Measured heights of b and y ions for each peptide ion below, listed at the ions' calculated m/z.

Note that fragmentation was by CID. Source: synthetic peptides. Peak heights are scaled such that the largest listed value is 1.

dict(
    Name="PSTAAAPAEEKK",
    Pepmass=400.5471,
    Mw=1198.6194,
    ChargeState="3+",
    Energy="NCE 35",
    masses=[147.113,185.092,275.208,286.140,351.195,357.177,386.714,404.250,422.232,428.214,457.751,499.251,508.275,527.264,533.293,551.791,604.330,667.341,701.383,772.420,796.384,843.457],
    heights=[0.040,0.040,0.120,0.020,1.000,0.070,0.220,0.010,0.060,0.170,0.120,0.310,0.220,0.030,0.090,0.200,0.100,0.010,0.190,0.020,0.020,0.010],
    ann=["y1","b2","y2","b3","y6++","b4","y7++","y3","y8++","b5","y9++","b6","y10++","b11++","y4","y11++","y5","b8","y6","y7","b9","y8"]
)

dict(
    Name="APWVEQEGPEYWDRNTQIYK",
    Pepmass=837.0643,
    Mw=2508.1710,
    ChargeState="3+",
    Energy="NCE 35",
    masses=[310.176,355.176,423.260,454.245,461.759,583.287,612.312,652.366,693.844,711.346,758.365,806.891,897.410,899.923,922.510,963.953,1028.474,1043.966,1078.008,1100.508,1123.505,1171.048,1182.040,1219.574],
    heights=[0.030,0.090,0.020,0.070,0.050,0.050,0.040,0.010,0.150,0.040,0.010,0.140,0.030,0.250,0.060,0.310,1.000,0.020,0.670,0.050,0.020,0.540,0.020,0.020],
    ann=["y2","b3","y3","b4","y7++","b5","y9++","y5","y10++","b6","y11++","y12++","b8","y14++","y7","y15++","y16++","b17++","y17++","b18++","b10","y18++","b19++","y19++"]
)

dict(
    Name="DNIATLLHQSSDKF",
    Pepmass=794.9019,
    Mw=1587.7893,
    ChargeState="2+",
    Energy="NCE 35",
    masses=[230.077,294.181,343.161,409.208,414.198,424.698,481.241,496.240,503.769,515.246,537.783,547.285,583.272,588.306,590.801,623.825,628.330,648.315,680.367,711.331,712.362,737.388,741.414,848.390,878.473,961.474,1006.532,1074.558,1093.564,1175.605,1180.596,1246.643,1295.623,1359.727,1423.718],
    heights=[0.048,0.060,0.107,0.048,0.060,0.024,0.036,0.083,0.048,0.071,0.024,0.036,0.190,0.095,0.119,0.167,0.143,0.095,0.286,0.869,1.000,0.381,0.131,0.512,0.226,0.417,0.179,0.226,0.143,0.298,0.155,0.226,0.262,0.012,0.012],
    ann=["b2","y2","b3","y3","b4","y7++","y8++","y4","b9++","b5","y9++","b10++","y5","y10++","b11++","y11++","b6","b12++","y12++","y6","b13++","y13++","b7","y7","b8","y8","b9","y9","b10","y10","b11","y11","b12","y12","b13"]
)

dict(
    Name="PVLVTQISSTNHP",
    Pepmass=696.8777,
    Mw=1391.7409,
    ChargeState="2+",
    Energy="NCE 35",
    masses=[197.128,310.213,367.172,409.281,442.217,468.220,492.741,510.329,555.252,598.817,638.387,639.346,642.284,648.351,751.471,755.368,838.503,883.427,925.535,984.474,1026.583,1083.543,1140.626,1196.627,1277.685],
    heights=[0.036,0.327,0.036,0.273,0.018,0.091,0.073,0.127,0.473,0.127,0.327,0.509,0.800,0.236,0.455,0.473,0.273,0.236,0.055,1.000,0.018,0.364,0.055,0.418,0.018],
    ann=["b2","b3","y3","b4","y8++","y4","y9++","b5","y5","y11++","b6","b12++","y6","y12++","b7","y7","b8","y8","b9","y9","b10","y10","b11","y11","b12"]
)

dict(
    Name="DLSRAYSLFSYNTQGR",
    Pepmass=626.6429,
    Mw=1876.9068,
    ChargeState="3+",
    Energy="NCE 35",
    masses=[229.118,232.140,272.148,288.148,353.680,360.199,369.680,397.196,413.196,453.738,461.247,472.251,486.730,527.272,543.289,570.788,575.290,586.788,652.320,668.320,703.839,706.352,709.341,738.353,759.865,781.889,793.384,823.894,825.385,852.405,906.468,972.453,1053.536,1140.568,1172.569,1303.632],
    heights=[0.020,0.150,0.010,0.010,0.010,0.290,0.100,0.030,0.120,0.240,0.450,0.020,0.400,0.740,0.100,0.510,0.780,0.080,0.100,0.050,0.020,0.150,0.400,0.550,0.420,0.030,0.170,0.420,1.000,0.100,0.660,0.210,0.290,0.200,0.010,0.040],
    ann=["b2","y2","b5++","y5++","b6++","y3","y6++","b7++","y7++","b8++","y4","b4","y8++","b9++","b5","b10++","y5","y10++","b11++","y11++","y12++","b6","b12++","y6","b13++","y13++","b7","b14++","y7","b15++","b8","y8","b9","b10","y10","b11"]
)